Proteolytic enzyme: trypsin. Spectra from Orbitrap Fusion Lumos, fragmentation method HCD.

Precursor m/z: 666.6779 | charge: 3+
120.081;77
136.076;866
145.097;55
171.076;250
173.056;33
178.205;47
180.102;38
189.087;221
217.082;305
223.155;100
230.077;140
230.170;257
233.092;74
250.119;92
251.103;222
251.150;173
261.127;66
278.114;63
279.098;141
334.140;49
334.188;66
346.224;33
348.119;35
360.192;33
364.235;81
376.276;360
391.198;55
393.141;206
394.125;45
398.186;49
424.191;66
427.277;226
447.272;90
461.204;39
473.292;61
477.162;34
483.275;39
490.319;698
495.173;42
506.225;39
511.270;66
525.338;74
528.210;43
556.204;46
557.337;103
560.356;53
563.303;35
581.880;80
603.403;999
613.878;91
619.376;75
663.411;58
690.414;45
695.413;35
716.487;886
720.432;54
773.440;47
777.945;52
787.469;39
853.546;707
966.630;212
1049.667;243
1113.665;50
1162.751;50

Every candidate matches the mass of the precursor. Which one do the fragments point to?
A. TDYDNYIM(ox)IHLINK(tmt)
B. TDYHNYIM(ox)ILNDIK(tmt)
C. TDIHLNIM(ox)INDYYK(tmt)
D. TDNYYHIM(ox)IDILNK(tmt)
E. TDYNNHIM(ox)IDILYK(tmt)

Best fit: A
b and y ion matches: 13 for A, 2 for B, 2 for C, 5 for D and 2 for E.

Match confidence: 99%
Assigned peaks:
603.403 → y3
716.487 → y4
136.076 → Y immonium
853.546 → y5
490.319 → y2
376.276 → y1
217.082 → b2
230.170 → cleaved tag
1049.667 → y7-CH4SO
427.277 → y5++
251.103 → internal DY-CO
189.087 → a2
966.630 → y6
393.141 → internal YDN
251.150 → internal IH
279.098 → internal DY
230.077 → internal DN
557.337 → y7++
223.155 → internal IH-CO
250.119 → internal NY-CO
613.878 → y8++
364.235 → internal IHL
581.880 → y8-CH4SO++
525.338 → y7-CH4SO++
261.127 → internal IM(ox)
424.191 → internal YIM(ox)
511.270 → internal IM(ox)IH
278.114 → internal NY
473.292 → y2-NH3
663.411 → y9-CH4SO++
391.198 → internal NYI
1113.665 → y7
1162.751 → y8-CH4SO
398.186 → internal M(ox)IH
556.204 → internal YDNY
394.125 → internal DYD
495.173 → b4
506.225 → internal DNYI
695.413 → y9++
477.162 → b4-H2O